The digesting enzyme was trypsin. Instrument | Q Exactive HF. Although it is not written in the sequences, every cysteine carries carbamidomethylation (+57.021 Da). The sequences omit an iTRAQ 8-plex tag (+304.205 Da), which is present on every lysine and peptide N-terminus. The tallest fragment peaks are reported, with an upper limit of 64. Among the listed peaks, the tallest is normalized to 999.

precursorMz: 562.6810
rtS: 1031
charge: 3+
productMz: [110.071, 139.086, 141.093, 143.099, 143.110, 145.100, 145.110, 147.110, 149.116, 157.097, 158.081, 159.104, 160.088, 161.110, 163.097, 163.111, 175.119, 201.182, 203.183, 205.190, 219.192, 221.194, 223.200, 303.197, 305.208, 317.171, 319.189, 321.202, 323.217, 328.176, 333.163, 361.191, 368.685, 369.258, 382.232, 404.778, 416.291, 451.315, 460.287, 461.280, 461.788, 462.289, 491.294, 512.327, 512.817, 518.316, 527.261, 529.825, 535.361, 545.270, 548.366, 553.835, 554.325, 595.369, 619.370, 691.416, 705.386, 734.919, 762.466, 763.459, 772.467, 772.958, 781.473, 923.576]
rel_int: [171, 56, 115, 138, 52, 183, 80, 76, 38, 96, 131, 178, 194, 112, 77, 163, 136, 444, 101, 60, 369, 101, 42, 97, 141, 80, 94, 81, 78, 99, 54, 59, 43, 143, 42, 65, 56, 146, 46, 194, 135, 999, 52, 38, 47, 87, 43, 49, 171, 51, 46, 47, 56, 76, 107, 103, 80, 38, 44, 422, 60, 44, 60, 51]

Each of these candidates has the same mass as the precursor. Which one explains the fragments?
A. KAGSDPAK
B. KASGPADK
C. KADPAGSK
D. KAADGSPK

C

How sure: 0.90
Peak assignments: 451.315 y1 +K, 595.369 y3 +GS, 763.459 y5 +PA, 382.232 y5 2+, 369.258 b1 2+ +K, 404.778 b2 2+ +A, 923.576 b3 +D, 462.289 b3 2+